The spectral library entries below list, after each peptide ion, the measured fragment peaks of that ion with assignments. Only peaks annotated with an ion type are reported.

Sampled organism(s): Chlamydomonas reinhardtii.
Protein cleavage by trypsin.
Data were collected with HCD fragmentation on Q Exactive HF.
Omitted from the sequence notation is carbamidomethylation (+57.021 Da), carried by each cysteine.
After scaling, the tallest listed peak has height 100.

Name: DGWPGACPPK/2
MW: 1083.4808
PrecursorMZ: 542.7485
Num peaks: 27
127.087 2 internal-PG-CO
129.066 2 internal-GA
129.102 3 y1-H2O
130.086 2 y1-NH3
133.043 2 C(cam) immonium
145.060 2 a2
147.113 5 y1
155.081 3 internal-PG
159.092 100 W immonium
195.112 2 internal-PP
226.118 4 internal-PGA
226.154 2 y2-H2O
244.108 2 internal-GW
244.165 7 y2
323.207 3 y3-H2O
331.140 1 a3
341.124 2 b3-H2O
341.218 36 y3
359.135 3 b3
363.683 16 y7^2+
386.148 7 internal-PGAC
483.201 4 internal-PGACP
484.220 1 y4-NH3
501.249 3 y4
572.285 2 y5
629.303 8 y6
726.360 33 y7
Conf.: 0.99

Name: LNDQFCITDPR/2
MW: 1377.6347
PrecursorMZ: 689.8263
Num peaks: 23
101.071 5 Q immonium
120.081 2 F immonium
133.043 3 C(cam) immonium
175.119 10 y1
200.139 2 a2
211.109 4 b2-NH3
228.134 7 b2
254.162 2 y2-H2O
255.145 4 y2-NH3
272.172 100 y2
315.166 1 a3
326.136 1 b3-NH3
343.161 6 b3
358.134 3 internal-NDQ
391.161 2 internal-DQF
454.192 2 b4-NH3
471.219 1 b4
488.242 2 y4
505.203 2 internal-NDQF
761.365 6 y6
908.429 5 y7
1036.491 2 y8
1151.516 3 y9
Conf.: 0.99

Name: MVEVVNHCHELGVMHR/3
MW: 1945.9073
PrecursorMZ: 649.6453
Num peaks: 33
104.053 31 M immonium
110.072 53 H immonium
133.043 8 C(cam) immonium
175.119 30 y1
201.124 16 internal-VE-CO
203.121 100 a2
229.118 16 internal-VE
231.117 24 b2
252.110 5 internal-NH
263.139 6 y4-NH3^2+
298.095 6 internal-HC
312.176 5 y2
328.187 7 internal-VEV
351.176 4 internal-VNH
360.158 17 b3
421.218 5 y7^2+
443.220 7 y3
599.304 13 y5
638.295 9 y10^2+
686.803 5 y11-NH3^2+
695.324 7 y11^2+
712.390 14 y6
736.330 6 y12-NH3^2+
744.844 11 y12^2+
794.374 5 y13^2+
794.882 6 y13^2+ isotope
795.388 6 y13^2+ 2nd isotope
841.424 10 y7
849.905 7 y14-H2O^2+
850.397 12 y14-NH3^2+
858.914 17 y14^2+
978.486 13 y8
1138.504 12 y9
Conf.: 0.99

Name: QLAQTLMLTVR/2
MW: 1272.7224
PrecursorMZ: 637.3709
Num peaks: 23
101.071 51 a1
104.053 41 M immonium
158.093 16 y1-NH3
175.119 68 y1
214.155 82 a2
224.139 33 b2-H2O
225.124 18 b2-NH3
242.150 33 b2
295.176 18 b3-H2O
296.161 22 b3-NH3
313.185 32 b3
375.236 26 y3
472.278 13 y8-H2O^2+
488.319 31 y4
525.271 11 b5-NH3
619.357 56 y5
628.360 28 precursor-H2O^2+
628.867 33 precursor-H2O^2+ isotope
732.441 29 y6
833.490 62 y7
944.530 11 y8-NH3
961.555 33 y8
1032.587 100 y9
Conf.: 0.99

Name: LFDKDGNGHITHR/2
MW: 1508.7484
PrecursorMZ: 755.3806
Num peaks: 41
110.072 14 H immonium
112.087 8 R-NH3 immonium
120.081 54 F immonium
175.119 100 y1
233.165 77 a2
244.129 48 internal-DK
261.160 25 b2
295.151 6 y2-NH3
312.178 42 y2
359.155 15 internal-DKD
376.186 13 b3
413.225 81 y3
446.229 11 y8^2+
495.230 5 y9-NH3^2+
503.743 12 y9^2+
506.222 6 internal-FDKD
526.310 34 y4
558.784 10 y10-H2O^2+
567.792 54 y10^2+
601.296 9 b5-H2O
616.301 9 y11-H2O^2+
616.794 12 y11-NH3^2+
619.308 26 b5
625.304 36 y11^2+
663.369 28 y5
689.835 6 y12-H2O^2+
690.328 16 y12-NH3^2+
698.841 36 y12^2+
720.394 38 y6
746.382 18 precursor-H2O^2+
746.867 27 precursor-NH3^2+
834.437 17 y7
874.420 13 y8-NH3
891.454 97 y8
966.444 5 b9-H2O
984.450 10 b9
989.449 9 y9-NH3
1006.480 84 y9
1134.583 16 y10
1232.566 5 y11-NH3
1249.605 37 y11
Conf.: 0.99

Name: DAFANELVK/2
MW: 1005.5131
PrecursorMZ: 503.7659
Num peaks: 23
102.055 2 E immonium
120.081 100 F immonium
129.102 9 y1-H2O
130.086 7 y1-NH3
147.113 13 y1
159.076 55 a2
169.061 1 b2-H2O
187.072 20 b2
228.171 1 y2-H2O
246.181 9 y2
315.130 13 internal-ANE
333.157 3 internal-FAN
334.138 4 b3
357.176 9 internal-NEL
359.265 4 y3
428.214 10 internal-ANEL
456.246 2 internal-NELV
462.197 5 internal-FANE
470.295 1 y4-H2O
488.308 3 y4
602.352 14 y5
673.388 30 y6
820.453 11 y7
Conf.: 0.99